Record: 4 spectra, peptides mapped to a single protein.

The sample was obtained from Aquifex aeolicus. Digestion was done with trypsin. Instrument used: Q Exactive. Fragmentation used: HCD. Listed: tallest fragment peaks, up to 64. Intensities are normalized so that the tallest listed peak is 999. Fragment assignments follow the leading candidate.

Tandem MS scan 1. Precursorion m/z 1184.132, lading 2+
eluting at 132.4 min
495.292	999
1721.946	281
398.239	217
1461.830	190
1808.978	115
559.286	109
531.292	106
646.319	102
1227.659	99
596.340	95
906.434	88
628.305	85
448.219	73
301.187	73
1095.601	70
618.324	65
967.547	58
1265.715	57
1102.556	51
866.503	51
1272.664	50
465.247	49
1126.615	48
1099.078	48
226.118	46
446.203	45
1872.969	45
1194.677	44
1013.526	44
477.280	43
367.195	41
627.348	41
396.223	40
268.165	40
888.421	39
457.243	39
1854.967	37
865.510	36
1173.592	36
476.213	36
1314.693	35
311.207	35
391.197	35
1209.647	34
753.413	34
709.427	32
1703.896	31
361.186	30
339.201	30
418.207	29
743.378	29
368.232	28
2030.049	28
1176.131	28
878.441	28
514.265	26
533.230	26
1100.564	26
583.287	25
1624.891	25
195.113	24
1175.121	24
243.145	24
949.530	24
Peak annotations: [(195.113, "internal PP"), (226.118, "internal GPA"), (268.165, "b3"), (301.187, "y3"), (311.207, "a4"), (339.201, "b4"), (396.223, "b5"), (398.239, "y4"), (457.243, "internal PYPV"), (476.213, "internal PAGYS"), (495.292, "y5"), (531.292, "a6"), (559.286, "b6"), (596.340, "y6"), (618.324, "a7"), (627.348, "internal PYPVAV"), (628.305, "b7-18"), (646.319, "b7"), (709.427, "y7"), (743.378, "b8"), (865.510, "y9"), (878.441, "a9"), (888.421, "b9-18"), (906.434, "b9"), (1095.601, "y11"), (1099.078, "y22^2"), (1102.556, "b11"), (1173.592, "b12"), (1175.121, "parent-18^2"), (1194.677, "y12"), (1265.715, "y13"), (1272.664, "b13"), (1461.830, "y15"), (1624.891, "y16"), (1721.946, "y17"), (1808.978, "y18"), (1854.967, "b19-18"), (1872.969, "b19")]
Peptide matches:
  LGPAGYSPYPVAVTEGVLTPPPGK | confident, 99%

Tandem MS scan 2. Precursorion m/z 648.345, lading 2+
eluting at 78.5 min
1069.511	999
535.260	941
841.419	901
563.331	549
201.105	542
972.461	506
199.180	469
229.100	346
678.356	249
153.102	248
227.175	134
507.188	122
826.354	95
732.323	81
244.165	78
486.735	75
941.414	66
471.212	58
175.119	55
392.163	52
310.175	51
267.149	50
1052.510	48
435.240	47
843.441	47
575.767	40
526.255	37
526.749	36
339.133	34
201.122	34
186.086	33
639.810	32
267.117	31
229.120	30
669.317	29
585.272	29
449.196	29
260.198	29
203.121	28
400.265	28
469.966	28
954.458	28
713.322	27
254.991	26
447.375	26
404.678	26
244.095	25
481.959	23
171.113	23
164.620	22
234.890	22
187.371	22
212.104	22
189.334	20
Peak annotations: [(199.180, "a2"), (201.105, "internal PM-28"), (227.175, "b2"), (229.100, "internal PM"), (244.165, "y2"), (392.163, "internal PMY"), (400.265, "y3"), (486.735, "y7^2"), (507.188, "internal PMYD"), (526.255, "y8-18^2"), (526.749, "y8-17^2"), (535.260, "y8^2"), (563.331, "y4"), (678.356, "y5"), (826.354, "internal PMYDYR"), (841.419, "y6"), (954.458, "y7-18"), (972.461, "y7"), (1069.511, "y8")]
Peptide matches:
  IIPMYDYRPK | confident, 99%

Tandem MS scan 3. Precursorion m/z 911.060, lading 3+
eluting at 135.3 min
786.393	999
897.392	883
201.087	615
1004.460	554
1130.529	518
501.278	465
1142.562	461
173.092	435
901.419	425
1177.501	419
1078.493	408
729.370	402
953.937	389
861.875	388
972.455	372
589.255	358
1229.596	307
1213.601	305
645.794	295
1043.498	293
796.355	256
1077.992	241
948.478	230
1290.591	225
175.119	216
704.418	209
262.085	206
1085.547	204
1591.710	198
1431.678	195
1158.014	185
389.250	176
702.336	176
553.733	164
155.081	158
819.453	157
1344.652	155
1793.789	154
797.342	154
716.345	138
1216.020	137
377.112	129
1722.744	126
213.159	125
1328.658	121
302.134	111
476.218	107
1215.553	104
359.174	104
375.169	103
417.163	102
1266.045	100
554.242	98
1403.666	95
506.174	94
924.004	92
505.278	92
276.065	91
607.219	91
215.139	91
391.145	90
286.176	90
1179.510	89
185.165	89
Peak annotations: [(173.092, "a2"), (175.119, "y1"), (201.087, "b2"), (215.139, "internal TI"), (276.065, "internal DC[Carbamidomethyl]"), (286.176, "internal TIA"), (302.134, "b3"), (377.112, "internal TDC[Carbamidomethyl]"), (389.250, "y3"), (417.163, "b4"), (704.418, "y6"), (716.345, "y13^2"), (796.355, "y14^2"), (819.453, "y7"), (861.875, "y15^2"), (897.392, "y16^2"), (948.478, "y8"), (953.937, "y17^2"), (1004.460, "y18^2"), (1077.992, "y19^2"), (1078.493, "y19^2 13C"), (1085.547, "y9"), (1142.562, "y10"), (1158.014, "y20^2"), (1213.601, "y11"), (1266.045, "y22^2"), (1344.652, "y12"), (1431.678, "y13"), (1591.710, "y14"), (1722.744, "y15"), (1793.789, "y16")]
Peptide matches:
  AETDC[Carbamidomethyl]FTIAMC[Carbamidomethyl]SMAGHEDAMITLR | confident, 99%

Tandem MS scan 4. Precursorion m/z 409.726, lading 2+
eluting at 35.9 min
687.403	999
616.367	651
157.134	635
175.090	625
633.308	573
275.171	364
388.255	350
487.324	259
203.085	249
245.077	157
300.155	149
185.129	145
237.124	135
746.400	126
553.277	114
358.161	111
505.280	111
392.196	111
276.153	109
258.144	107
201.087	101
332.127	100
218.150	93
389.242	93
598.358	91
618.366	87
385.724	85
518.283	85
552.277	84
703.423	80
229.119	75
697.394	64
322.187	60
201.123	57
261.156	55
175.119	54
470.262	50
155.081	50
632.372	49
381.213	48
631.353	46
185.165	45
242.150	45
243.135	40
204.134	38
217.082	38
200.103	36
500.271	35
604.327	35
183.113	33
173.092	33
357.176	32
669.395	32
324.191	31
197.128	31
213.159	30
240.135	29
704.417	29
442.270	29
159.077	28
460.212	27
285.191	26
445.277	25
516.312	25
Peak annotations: [(173.092, "internal AE-28"), (175.090, "a2"), (185.165, "internal VL-28"), (201.087, "internal AE"), (201.123, "y2-17"), (203.085, "b2"), (213.159, "internal VL"), (218.150, "y2"), (229.119, "internal EV"), (242.150, "internal LGA"), (258.144, "y3-17"), (275.171, "y3"), (300.155, "internal AEV"), (332.127, "b3"), (388.255, "y4"), (487.324, "y5"), (598.358, "y6-18"), (616.367, "y6"), (669.395, "y7-18"), (687.403, "y7")]
Peptide matches:
  MAEVLGAK | confident, 99%

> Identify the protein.
Carbon monoxide dehydrogenase (aq_1192, O67252).

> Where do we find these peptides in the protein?
LGPAGYSPYPVAVTEGVLTPPPGK (4-27), MAEVLGAK (80-87), IIPMYDYRPK (88-97), AETDCFTIAMCSMAGHEDAMITLR (143-166).

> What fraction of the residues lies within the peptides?
The peptides cover 66 of the 189 residues, i.e. 35%.